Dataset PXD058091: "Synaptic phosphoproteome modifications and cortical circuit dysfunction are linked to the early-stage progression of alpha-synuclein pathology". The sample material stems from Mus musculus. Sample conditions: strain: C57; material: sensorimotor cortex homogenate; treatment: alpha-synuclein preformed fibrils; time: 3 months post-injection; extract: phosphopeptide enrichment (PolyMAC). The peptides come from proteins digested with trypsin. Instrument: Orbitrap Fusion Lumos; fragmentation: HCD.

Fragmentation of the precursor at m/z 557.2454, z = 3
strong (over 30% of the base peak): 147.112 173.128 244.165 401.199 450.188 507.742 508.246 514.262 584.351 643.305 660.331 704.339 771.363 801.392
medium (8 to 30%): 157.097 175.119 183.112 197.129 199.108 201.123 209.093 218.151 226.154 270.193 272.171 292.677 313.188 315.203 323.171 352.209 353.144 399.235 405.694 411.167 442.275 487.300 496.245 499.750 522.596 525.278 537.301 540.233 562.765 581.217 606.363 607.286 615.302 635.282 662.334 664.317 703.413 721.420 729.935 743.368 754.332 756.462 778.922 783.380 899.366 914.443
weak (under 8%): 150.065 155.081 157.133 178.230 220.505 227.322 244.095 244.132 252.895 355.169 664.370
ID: RLEDEQPPT[+79.9663]LS[+79.9663]PK (0.99)
Modifications: phosphorylation on T9 and phosphorylation on S11
Chemical formula: C65H110N18O29P2
Error: -1.1 ppm
Intensity explained: 49%
Backbone bonds with an ion: 8 of 12
Source protein: Calcium-activated potassium channel subunit alpha-1 (Kcnma1, Q08460)
Species: Mus musculus
Identified fragments:
ion	m/z
b4	514.26
b6	771.36
b5	643.31
y7++	450.19
y6-H3PO4	704.34
y7-H3PO4	801.39
y7-H3PO4++	401.20
y2	244.17
y1	147.11
y7	899.37
y5-H3PO4	607.29
a6	743.37
b3	399.24
internal QPP	323.17
b6-NH3	754.33
y2-H2O	226.15
y3	411.17
b2	270.19
y3-H3PO4++	157.10
y3-H3PO4	313.19